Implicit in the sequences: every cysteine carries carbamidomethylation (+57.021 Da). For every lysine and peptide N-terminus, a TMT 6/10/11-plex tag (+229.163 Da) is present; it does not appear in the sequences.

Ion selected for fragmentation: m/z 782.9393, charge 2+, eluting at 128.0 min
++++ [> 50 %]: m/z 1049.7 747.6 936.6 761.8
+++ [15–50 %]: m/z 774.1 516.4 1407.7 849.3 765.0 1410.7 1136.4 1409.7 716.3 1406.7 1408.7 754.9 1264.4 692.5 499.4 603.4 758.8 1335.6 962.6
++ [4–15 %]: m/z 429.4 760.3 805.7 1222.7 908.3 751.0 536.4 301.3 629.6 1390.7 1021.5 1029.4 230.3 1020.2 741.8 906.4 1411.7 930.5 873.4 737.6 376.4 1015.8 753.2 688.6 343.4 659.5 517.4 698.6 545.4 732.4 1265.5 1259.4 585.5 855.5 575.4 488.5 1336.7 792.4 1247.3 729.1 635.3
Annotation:
- y5, 629.6
- y6 +Y, 792.4
- y7 +G, 849.3
- y8 +L, 962.6
- y9 +S, 1049.7
- b1 +A, 301.3
- b2 +Q, 429.4
- b4 +SS, 603.4
- b5 +L, 716.3
- b7 +GY, 936.6
- b11, 1390.7
- b4-H2O, 585.5
- b5-H2O, 698.6
- a3, 488.5
- a4, 575.4
- a5, 688.6
- b3-NH3 or y4-NH3, 499.4
- y4 or b3, 516.4
- prec-H2O++, 774.1
Proposed peptides:
  AQSSLGYIPLMR (0.99)
Elemental formula: C67[13C]4H118N17[15N]O19S
Calculated monoisotopic mass: 1563.8646 Da
Precursor mass error: -0.3 ppm
Backbone bonds with an ion: 8 of 11
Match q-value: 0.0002
Species: Homo sapiens
Neutral mass: 1563.864 Da
Residues whose order the peaks leave open: I8-M11

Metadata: The biological material was derived from Homo sapiens. Sample conditions: run type: fraction series; material: hiPSC-derived pancreatic endocrine cells and adult pancreatic islets (mixed in TMT pool); extract: basic pH reversed-phase peptide fraction. Protein digestion was performed with trypsin. Spectra were recorded on Orbitrap Fusion using CID fragmentation. Fragment tolerance: 0.5 m/z.